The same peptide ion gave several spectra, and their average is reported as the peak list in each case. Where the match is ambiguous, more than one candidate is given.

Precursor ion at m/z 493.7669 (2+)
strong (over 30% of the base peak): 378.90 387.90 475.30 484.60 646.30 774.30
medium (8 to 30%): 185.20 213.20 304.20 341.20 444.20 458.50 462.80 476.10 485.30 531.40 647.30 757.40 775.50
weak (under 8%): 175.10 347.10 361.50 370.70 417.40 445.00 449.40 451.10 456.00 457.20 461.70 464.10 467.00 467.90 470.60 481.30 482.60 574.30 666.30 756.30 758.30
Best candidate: VLQDNLER, probability 99%
PTMs: none | Chemical formula: C41H71N13O15 | Explained intensity: 66% | Bond coverage: 7 of 7 | Protein's organism: Schizosaccharomyces pombe | Order taken from the database: none
Fragment matches:
175.10  y1
185.20  a2
213.20  b2
304.20  y2
341.20  b3
378.90  y6-H2O²⁺
387.90  y6²⁺
417.40  y3
444.20  y7²⁺
484.60  precursor-H2O²⁺
531.40  y4
646.30  y5
647.30  y5+i
666.30  b6-NH3
756.30  y6-H2O
757.40  y6-NH3
758.30  y6-NH3+i
774.30  y6

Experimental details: The sample derives from Schizosaccharomyces pombe. For these spectra the fragmentation method was CID. Fragment tolerance: 0.5 m/z.